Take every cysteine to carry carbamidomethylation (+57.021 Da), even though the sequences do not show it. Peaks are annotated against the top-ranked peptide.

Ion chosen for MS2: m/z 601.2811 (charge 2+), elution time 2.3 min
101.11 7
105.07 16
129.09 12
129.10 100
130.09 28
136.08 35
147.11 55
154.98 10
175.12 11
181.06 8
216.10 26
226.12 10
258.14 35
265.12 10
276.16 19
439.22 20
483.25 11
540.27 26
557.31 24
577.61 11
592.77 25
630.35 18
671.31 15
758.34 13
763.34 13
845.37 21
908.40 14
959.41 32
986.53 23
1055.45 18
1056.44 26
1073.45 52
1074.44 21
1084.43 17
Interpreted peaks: y(1) at 147.11, y(2) at 276.16, y(3) at 439.22, y(4) at 540.27, y(5) at 671.31, y(6) at 758.34, y(7) at 845.37, y(8) at 959.41, y(9) at 1073.45, b(7) at 763.34, b(9) at 1055.45, y(1)-H2O at 129.10, y(1)-NH3 at 130.09, y(2)-H2O at 258.14, y(9)-NH3 at 1056.44, b(2)-NH3 at 226.12, b(8)-H2O at 908.40, a(1) at 101.11, p-NH3(2+) at 592.77, internal TY at 265.12, immonium Y at 136.08
Peptide: KNNSSMTYEK (almost certain)
PTMs: none
Monoisotopic mass: 1200.5445 Da
Error: +2.6 ppm
Bond coverage: 9 of 9
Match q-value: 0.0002
Measured neutral mass: 1200.548 Da
Order taken from the database: none

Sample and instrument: The digestion used trypsin. Instrument used: Orbitrap Fusion Lumos.